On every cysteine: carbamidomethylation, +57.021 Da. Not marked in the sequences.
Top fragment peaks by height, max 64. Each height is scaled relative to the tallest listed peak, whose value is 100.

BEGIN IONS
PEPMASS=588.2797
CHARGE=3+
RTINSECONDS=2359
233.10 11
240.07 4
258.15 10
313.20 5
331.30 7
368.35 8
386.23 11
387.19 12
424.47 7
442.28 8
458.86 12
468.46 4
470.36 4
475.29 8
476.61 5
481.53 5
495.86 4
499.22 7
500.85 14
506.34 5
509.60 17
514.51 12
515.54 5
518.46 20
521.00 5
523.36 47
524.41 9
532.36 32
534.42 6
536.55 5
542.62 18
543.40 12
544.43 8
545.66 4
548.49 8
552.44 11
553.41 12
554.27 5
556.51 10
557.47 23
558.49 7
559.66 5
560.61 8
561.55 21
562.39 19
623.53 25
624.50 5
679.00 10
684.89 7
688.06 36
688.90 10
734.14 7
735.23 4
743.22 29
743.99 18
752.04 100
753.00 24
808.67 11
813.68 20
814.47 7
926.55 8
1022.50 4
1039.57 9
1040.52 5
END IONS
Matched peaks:
* 233.10 = a2
* 313.20 = y3-H2O
* 331.30 = y3
* 458.86 = y8++
* 499.22 = y5-H2O
* 523.36 = y9++
* 623.53 = y11++
* 679.00 = y12-H2O++
* 688.06 = y12++
* 752.04 = y13++
* 808.67 = y14++ or b14++
Plausible peptides:
1. M[+15.9949]IQEAEENREADALK	99%
Elemental formula: C71H119N21O29S
Calculated monoisotopic mass: 1761.8203 Da
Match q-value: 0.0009
Source protein: Chaperone protein DnaK (dnaK, Q49539)
Protein positions: 487-501
Order taken from the database: M1-I2, A5-E6, N8-D12, A13-K15

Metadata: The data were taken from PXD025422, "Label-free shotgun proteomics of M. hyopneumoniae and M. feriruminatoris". Organisms in this study: Mesomycoplasma hyopneumoniae 232 and Mycoplasma feriruminatoris. Recorded for this sample: strain: 232; material: cells; medium: Hayflick medium without glucose with 0.5% sodium pyruvate; time: 48 h growth. Protein digestion was performed with trypsin. MS instrument: LTQ Orbitrap Velos | fragmentation: CID. Expect fragment mass errors of up to 0.5 m/z.